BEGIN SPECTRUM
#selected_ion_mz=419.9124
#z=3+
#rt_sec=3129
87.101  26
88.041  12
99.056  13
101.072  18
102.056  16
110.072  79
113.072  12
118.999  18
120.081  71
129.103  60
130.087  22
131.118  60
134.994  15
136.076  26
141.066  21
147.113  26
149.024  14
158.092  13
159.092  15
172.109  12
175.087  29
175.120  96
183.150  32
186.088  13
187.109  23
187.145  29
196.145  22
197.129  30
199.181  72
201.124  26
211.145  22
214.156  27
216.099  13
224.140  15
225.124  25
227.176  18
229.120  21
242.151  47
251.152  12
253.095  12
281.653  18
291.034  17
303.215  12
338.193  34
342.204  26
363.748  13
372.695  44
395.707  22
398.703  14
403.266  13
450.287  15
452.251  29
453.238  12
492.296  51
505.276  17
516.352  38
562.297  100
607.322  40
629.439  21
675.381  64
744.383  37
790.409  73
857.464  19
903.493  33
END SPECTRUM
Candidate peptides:
1. IQLLDLGSKDR (near certain)
Modifications: none | Error: +5.2 ppm | Share of listed intensity explained: 35% | Precursor neutral mass: 1256.715 Da | Stretches of unproven order: I1-Q2, S8-D10
Explained peaks:
88.041: immonium D
101.072: immonium Q
158.092: y1-NH3
175.120: y1
214.156: a2
224.140: b2-H2O
225.124: b2-NH3
242.151: b2
281.653: y5++
338.193: y6++
342.204: LLD internal
395.707: y7++
452.251: y8++
505.276: y4
562.297: y5
675.381: y6
790.409: y7
903.493: y8

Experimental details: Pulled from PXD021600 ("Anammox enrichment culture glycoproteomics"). Organisms in this study: Candidatus Kuenenia stuttgartensis and Candidatus Brocadia sapporoensis. Sample conditions: material: enrichment culture biomass. Proteins were subjected to digestion with trypsin. Instrument: Q Exactive (fragmentation by HCD).